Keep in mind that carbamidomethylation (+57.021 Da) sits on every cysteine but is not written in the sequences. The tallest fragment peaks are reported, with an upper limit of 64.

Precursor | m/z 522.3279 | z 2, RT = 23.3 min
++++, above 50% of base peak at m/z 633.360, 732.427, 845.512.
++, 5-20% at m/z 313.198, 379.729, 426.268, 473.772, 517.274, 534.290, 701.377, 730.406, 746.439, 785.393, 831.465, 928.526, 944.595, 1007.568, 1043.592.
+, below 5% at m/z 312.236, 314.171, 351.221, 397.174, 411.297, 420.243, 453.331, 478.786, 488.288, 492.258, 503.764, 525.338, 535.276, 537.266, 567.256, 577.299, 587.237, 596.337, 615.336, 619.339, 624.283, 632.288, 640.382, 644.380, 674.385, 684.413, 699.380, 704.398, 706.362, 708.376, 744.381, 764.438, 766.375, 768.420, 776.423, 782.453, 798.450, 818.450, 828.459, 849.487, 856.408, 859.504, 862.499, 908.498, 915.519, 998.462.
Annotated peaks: 420.243: y4, 534.290: y5, 633.360: y6, 732.427: y7, 845.512: y8, 411.297: b4
Call: VVLVVNVSSK, 99%
Calculated mass: 1042.6386 Da; Backbone bonds with an ion: 5 of 9; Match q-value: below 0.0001; Precursor neutral mass: 1042.641 Da

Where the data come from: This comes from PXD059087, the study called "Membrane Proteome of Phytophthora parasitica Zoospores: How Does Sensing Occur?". Sample source (organism): Phytophthora nicotianae. Sample details: material: zoospore flagella membrane fraction; time: zoospore stage; medium: V8 liquid medium, then 2% water agar for 7 days, zoospores released in water; extract: membrane-enriched (Mem-PER), SDS-PAGE gel band in-gel tryptic digest. Protease used: trypsin. Spectrometer: timsTOF Pro.